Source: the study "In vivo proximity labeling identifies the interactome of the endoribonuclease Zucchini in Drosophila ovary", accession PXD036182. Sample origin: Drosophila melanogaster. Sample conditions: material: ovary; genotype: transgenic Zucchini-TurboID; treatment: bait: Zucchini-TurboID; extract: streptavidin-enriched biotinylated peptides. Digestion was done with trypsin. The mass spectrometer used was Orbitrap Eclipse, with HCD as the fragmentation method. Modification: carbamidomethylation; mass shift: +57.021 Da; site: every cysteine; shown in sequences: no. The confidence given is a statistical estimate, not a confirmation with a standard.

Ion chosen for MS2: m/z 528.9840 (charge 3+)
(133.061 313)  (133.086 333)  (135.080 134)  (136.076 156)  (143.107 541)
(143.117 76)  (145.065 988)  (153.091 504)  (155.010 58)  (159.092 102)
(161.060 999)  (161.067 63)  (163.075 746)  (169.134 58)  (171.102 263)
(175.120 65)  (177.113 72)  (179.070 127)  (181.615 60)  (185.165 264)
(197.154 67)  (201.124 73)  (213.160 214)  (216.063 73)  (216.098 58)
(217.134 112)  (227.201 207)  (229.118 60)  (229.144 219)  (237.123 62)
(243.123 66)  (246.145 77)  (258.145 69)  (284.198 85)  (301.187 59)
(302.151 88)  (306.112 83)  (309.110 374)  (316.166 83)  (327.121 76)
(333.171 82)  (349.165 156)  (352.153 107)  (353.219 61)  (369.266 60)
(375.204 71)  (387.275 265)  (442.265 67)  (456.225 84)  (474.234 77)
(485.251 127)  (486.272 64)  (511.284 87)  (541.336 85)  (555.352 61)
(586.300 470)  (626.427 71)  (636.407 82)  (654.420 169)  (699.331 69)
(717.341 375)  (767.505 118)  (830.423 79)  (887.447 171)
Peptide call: VLASGLLLVTGPFALN (probable, 90%)
Modifications: none | Monoisotopic mass: 1583.9287 Da | Explained intensity: 14% | Cleavages seen: 7 of 15 | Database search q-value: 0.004 | Protein: Large ribosomal subunit protein eL6 (RpL6, Q9V9W3) | Location: 137-152 | Species: Drosophila melanogaster | Order taken from the database: V1-L2, S4-L6, V9-A14
Ions assigned:
- y1, 133.061
- a2, 185.165
- b2, 213.160
- b7, 654.420
- b8, 767.505
- b6, 541.336
- b3, 284.198
- b7-H2O, 636.407
- y2, 246.145
- a7, 626.427
- b4-H2O, 353.219
- y2-NH3, 229.118